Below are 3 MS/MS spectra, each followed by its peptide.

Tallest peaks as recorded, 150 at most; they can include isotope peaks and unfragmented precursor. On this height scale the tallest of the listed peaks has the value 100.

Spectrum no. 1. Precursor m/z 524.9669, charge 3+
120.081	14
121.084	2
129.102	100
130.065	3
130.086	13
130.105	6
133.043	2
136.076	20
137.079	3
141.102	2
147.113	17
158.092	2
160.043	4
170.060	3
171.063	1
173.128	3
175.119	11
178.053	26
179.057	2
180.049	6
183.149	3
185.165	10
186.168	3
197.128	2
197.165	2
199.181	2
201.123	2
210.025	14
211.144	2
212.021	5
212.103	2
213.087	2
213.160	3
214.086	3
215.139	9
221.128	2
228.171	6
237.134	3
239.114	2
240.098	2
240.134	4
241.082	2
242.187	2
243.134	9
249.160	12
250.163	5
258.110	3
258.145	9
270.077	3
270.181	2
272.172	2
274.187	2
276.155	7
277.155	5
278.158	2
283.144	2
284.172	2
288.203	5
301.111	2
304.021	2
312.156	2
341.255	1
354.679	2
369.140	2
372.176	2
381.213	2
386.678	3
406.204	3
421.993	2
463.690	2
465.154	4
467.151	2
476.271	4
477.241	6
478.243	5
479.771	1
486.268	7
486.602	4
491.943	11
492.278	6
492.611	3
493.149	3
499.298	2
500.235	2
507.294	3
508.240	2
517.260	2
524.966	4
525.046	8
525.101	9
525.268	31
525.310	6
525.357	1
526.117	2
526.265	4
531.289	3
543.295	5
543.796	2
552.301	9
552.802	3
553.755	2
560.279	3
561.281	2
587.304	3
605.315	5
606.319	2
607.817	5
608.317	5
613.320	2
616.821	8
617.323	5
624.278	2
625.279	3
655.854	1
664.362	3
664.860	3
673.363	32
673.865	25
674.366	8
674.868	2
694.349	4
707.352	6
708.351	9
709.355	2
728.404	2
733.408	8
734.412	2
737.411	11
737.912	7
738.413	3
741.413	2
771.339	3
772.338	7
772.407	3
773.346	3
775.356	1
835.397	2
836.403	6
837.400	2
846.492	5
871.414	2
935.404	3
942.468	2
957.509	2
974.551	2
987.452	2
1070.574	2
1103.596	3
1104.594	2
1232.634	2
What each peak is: 147.113 y1 | 276.155 y2 | 476.271 y4 | 605.315 y5 | 733.408 y6 | 846.492 y7 | 974.551 y8 | 1103.596 y9 | 552.301 y9++ | 1232.634 y10 | 616.821 y10++ | 673.363 y11++ | 737.411 y12++ | 491.943 y12+++ | 228.171 b2 | 341.255 b3 | 129.102 y1-H2O | 130.086 y1-NH3 | 258.145 y2-H2O | 587.304 y5-H2O | 543.295 y9-H2O++ | 607.817 y10-H2O++ | 664.362 y11-H2O++ | 728.404 y12-H2O++ | 211.144 b2-NH3 | 524.966 parent+++ | 372.176 int LEE | 500.235 int LEEQ | 130.105 y1-H2O isotope | 492.278 y12+++ isotope | 492.611 y12+++ 2nd isotope | 543.796 y9-H2O++ isotope | 552.802 y9++ isotope | 606.319 y5 isotope | 608.317 y10-H2O++ isotope | 617.323 y10++ isotope | 664.860 y11-H2O++ isotope | 673.865 y11++ isotope | 674.366 y11++ 2nd isotope | 674.868 y11++ 3rd isotope | 734.412 y6 isotope | 737.912 y12++ isotope | 738.413 y12++ 2nd isotope | 1104.594 y9 isotope
Putative IDs:
1. VKLEEQLKETVEK, 99%
Share of listed intensity explained: 46%; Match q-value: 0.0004; Order not fixed by the main ion series: T10-V11

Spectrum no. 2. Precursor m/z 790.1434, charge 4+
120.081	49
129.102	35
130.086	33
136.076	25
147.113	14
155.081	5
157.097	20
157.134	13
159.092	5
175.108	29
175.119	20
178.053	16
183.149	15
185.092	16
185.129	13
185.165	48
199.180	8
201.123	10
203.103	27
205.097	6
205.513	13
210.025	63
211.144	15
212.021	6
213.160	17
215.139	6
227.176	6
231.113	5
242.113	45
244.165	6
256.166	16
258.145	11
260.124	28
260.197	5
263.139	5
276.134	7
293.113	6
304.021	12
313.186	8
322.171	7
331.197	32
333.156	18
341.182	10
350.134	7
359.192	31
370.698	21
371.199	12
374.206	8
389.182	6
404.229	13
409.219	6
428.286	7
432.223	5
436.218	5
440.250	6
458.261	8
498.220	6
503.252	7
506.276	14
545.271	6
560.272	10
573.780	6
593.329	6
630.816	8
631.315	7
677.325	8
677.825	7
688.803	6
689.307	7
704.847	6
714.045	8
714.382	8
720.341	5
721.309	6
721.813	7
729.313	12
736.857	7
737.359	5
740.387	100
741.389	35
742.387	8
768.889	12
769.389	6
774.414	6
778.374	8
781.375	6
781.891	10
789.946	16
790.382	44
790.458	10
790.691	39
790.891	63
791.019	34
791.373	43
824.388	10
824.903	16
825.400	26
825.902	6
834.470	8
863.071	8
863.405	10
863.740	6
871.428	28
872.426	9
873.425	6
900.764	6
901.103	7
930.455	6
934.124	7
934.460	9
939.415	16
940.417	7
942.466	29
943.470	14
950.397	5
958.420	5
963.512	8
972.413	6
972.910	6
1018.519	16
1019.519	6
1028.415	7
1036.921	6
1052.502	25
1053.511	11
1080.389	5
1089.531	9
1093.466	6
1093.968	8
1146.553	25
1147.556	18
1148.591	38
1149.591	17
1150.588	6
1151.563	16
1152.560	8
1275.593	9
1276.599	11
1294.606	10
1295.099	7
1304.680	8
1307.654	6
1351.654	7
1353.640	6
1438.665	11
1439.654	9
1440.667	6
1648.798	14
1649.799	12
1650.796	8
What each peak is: 175.119 y1 | 506.276 y4 | 322.171 y5++ | 740.387 y6 | 370.698 y6++ | 871.428 y7 | 436.218 y7++ | 942.466 y8 | 1089.531 y9 | 545.271 y9++ | 1146.553 y10 | 573.780 y10++ | 1275.593 y11 | 1438.665 y12 | 1648.798 y14 | 824.903 y14++ | 863.071 y24+++ | 900.764 y25+++ | 203.103 b2 | 260.124 b3 | 359.192 b4 | 458.261 b5 | 185.092 b2-H2O | 242.113 b3-H2O | 341.182 b4-H2O | 440.250 b5-H2O | 175.108 a2 | 331.197 a4 | 256.166 int GVV | 258.145 int TGV | 276.134 int GFA | 350.134 int YEG | 374.206 int PIY | 409.219 int VTHA | 503.252 int PIYE | 560.272 int PIYEG | 120.081 imm. F | 136.076 imm. Y | 371.199 y6++ isotope | 741.389 y6 isotope | 742.387 y6 2nd isotope | 825.400 y14++ isotope | 825.902 y14++ 2nd isotope | 863.405 y24+++ isotope | 863.740 y24+++ 2nd isotope | 872.426 y7 isotope | 873.425 y7 2nd isotope | 901.103 y25+++ isotope | 943.470 y8 isotope | 1147.556 y10 isotope | 1276.599 y11 isotope | 1649.799 y14 isotope | 1650.796 y14 2nd isotope
Putative IDs:
1. TTGVVLDSGDGVTHAVPIYEGFAMPHSIMR, 99%
Share of listed intensity explained: 43%; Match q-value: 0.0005; Order not fixed by the main ion series: D7-V16, P17-I18, S27-M29

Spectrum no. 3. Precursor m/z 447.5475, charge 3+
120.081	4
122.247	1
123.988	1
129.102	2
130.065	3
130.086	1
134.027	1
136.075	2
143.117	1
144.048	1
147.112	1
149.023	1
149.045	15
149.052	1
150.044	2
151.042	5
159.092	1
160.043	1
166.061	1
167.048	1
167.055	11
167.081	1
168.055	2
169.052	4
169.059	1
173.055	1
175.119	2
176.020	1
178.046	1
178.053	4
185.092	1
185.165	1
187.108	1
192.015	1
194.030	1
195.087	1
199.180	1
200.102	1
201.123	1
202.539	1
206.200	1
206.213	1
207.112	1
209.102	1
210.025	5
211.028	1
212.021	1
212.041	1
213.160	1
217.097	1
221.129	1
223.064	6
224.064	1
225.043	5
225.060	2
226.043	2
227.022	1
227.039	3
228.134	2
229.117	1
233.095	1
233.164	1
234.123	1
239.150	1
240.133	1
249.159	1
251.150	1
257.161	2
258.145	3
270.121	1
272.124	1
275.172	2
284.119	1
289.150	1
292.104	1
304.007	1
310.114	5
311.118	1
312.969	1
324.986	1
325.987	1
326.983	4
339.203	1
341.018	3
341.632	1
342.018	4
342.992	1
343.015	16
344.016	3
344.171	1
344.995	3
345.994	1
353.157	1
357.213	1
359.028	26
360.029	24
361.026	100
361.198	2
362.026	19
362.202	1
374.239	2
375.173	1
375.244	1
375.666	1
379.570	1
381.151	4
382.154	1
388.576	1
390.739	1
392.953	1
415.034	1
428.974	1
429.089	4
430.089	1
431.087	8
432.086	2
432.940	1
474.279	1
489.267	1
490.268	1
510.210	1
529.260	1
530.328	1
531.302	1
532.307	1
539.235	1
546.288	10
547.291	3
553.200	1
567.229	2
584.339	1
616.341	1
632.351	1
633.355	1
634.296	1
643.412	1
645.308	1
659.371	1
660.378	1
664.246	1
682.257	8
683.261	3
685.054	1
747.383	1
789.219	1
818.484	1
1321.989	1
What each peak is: 147.112 y1 | 275.172 y2 | 374.239 y3 | 489.267 y4 | 546.288 y5 | 659.371 y6 | 173.055 b2 | 310.114 b3 | 381.151 b4 | 567.229 b5 | 284.119 b5++ | 682.257 b6 | 341.632 b6++ | 129.102 y1-H2O | 130.086 y1-NH3 | 257.161 y2-H2O | 258.145 y2-NH3 | 357.213 y3-NH3 | 529.260 y5-NH3 | 292.104 b3-H2O | 664.246 b6-H2O | 353.157 a4 | 539.235 a5 | 159.092 imm. W | 311.118 b3 isotope | 375.244 y3 isotope | 382.154 b4 isotope | 490.268 y4 isotope | 547.291 y5 isotope | 660.378 y6 isotope | 683.261 b6 isotope
Putative IDs:
1. DGHAWDIGDVQK, 90%
Share of listed intensity explained: 15%; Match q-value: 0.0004; Order not fixed by the main ion series: D1-G2

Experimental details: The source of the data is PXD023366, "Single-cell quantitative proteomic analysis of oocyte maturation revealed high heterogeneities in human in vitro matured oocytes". Taxonomy: Homo sapiens. Digestion protease: trypsin. Fragmentation was carried out by HCD, with Q Exactive HF as the instrument.